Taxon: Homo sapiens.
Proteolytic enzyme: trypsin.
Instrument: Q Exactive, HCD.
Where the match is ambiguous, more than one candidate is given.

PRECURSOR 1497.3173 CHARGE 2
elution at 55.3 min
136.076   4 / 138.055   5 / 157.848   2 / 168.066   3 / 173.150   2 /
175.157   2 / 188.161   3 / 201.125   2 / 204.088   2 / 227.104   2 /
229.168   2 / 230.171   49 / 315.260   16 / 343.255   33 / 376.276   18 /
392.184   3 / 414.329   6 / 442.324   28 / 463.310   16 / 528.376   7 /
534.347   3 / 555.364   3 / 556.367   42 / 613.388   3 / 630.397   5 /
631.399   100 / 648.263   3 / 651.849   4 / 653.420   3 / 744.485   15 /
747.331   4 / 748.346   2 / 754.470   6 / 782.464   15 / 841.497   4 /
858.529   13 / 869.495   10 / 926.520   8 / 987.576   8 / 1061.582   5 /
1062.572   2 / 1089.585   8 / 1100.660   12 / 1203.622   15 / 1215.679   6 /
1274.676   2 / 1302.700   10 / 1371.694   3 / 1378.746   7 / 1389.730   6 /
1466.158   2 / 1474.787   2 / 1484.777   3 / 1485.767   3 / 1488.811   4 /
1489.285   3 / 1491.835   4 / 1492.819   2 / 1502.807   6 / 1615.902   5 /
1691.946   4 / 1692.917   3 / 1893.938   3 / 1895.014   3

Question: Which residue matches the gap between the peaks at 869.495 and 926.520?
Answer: The residue matching the gap of 57.025 is glycine (G), residue mass 57.021.

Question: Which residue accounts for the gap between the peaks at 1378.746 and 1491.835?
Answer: The gap is 113.089, which matches leucine or isoleucine (L/I), residue mass 113.084.

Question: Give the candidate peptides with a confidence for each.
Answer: (tmt)-LVNPESGYNVSLLYDLENLPASK(tmt)
Match confidence: near certain

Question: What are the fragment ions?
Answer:
136.076 → imm(Y)
201.125 → int SL
227.104 → int PE
230.171 → tag ion
315.260 → a1
343.255 → b1
376.276 → y1
392.184 → int LYD
414.329 → a2
442.324 → b2
463.310 → y2
528.376 → a3
534.347 → y3
556.367 → b3
613.388 → y4-H2O
631.399 → y4
648.263 → int PESGYN
653.420 → b4
744.485 → y5
754.470 → a5
782.464 → b5
841.497 → y6-NH3
858.529 → y6
869.495 → b6
926.520 → b7
987.576 → y7
1061.582 → a8
1089.585 → b8
1100.660 → y8
1203.622 → b9
1215.679 → y9
1302.700 → b10
1378.746 → y10
1389.730 → b11
1474.787 → y11-NH3
1485.767 → b12-NH3
1488.811 → prec-NH3²⁺
1491.835 → y11
1502.807 → b12
1615.902 → b13
1691.946 → y13

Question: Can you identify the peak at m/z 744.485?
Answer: m/z 744.485: y5, the last 5 residues (LPASK), charge 1+.